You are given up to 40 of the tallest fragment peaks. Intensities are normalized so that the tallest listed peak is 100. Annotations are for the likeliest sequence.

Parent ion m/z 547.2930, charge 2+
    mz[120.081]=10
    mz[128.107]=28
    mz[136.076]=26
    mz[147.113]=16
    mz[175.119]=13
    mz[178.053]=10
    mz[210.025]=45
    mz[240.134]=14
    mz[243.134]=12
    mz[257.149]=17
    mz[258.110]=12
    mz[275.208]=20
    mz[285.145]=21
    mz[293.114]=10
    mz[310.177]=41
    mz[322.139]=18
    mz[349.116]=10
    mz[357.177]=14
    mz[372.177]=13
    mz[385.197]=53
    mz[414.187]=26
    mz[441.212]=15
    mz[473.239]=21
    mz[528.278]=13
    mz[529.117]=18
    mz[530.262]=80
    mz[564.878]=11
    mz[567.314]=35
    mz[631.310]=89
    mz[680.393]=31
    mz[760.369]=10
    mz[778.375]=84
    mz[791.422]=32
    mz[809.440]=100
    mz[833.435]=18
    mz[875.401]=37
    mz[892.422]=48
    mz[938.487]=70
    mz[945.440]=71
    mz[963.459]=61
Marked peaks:
m/z 147.11: y1 +K
m/z 275.21: y2 +K
m/z 567.31: y4 +YE
m/z 680.39: y5 +L
m/z 809.44: y6 +E
m/z 938.49: y7 +E
m/z 285.15: b2 +(ac)-IE
m/z 414.19: b3 +E
m/z 791.42: y6-H2O
m/z 128.11: a1
m/z 257.15: a2
m/z 372.18: int EEL
m/z 136.08: immonium Y
Interpretation: (ac)-IEELYEKK 0.85
Molecular formula: C50H80N10O17
Calculated monoisotopic mass: 1092.5703 Da
Precursor mass error: +1.1 ppm
Cleavages seen: 6 of 7
Protein match: Betaine lipid synthase (BTA1, Q6DN05)
Residues: 377-384
Taxon: Chlamydomonas reinhardtii
Measured neutral mass: 1092.571 Da

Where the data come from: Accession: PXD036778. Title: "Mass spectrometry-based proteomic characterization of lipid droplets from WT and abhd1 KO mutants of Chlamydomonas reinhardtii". Species sampled: Chlamydomonas reinhardtii. Experimental condition: material: isolated lipid droplets; treatment: nitrogen starvation; genotype: abhd1-1 knockout. The protease here was trypsin. Instrument = Q Exactive HF.